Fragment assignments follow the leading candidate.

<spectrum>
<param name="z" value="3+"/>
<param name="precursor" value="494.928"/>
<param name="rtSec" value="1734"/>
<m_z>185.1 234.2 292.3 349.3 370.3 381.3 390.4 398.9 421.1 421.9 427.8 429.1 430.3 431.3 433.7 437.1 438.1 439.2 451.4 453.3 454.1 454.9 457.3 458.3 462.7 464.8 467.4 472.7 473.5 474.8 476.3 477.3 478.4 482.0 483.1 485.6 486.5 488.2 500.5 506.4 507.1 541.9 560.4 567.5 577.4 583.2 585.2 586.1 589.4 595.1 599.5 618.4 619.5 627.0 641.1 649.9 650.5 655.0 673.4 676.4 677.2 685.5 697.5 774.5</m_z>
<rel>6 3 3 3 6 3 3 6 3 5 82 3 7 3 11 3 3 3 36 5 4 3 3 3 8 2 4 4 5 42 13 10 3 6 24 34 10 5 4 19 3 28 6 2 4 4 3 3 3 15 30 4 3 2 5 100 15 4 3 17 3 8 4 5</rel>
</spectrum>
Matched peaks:
  185.1 b2
  433.7 y13+++
  506.4 y10++
  541.9 y11++
  560.4 y6
  599.5 y12++
  649.9 y13++
  676.4 y14-H2O++
  697.5 y7
Putative peptide: LATDASQVHGISGAR, near certain, 99%
PTMs: none
Formula: C61H103N21O22
Share of listed intensity explained: 33%
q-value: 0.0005
Neutral mass: 1481.762 Da

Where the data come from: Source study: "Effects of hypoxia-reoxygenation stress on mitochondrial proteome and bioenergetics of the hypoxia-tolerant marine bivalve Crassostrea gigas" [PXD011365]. Species of origin: Magallana gigas. Recorded for this sample: material: gill mitochondria. Proteolytic enzyme: trypsin. Precursor fragmentation: CID. Fragments were measured at unit resolution, so match them within 0.5 m/z.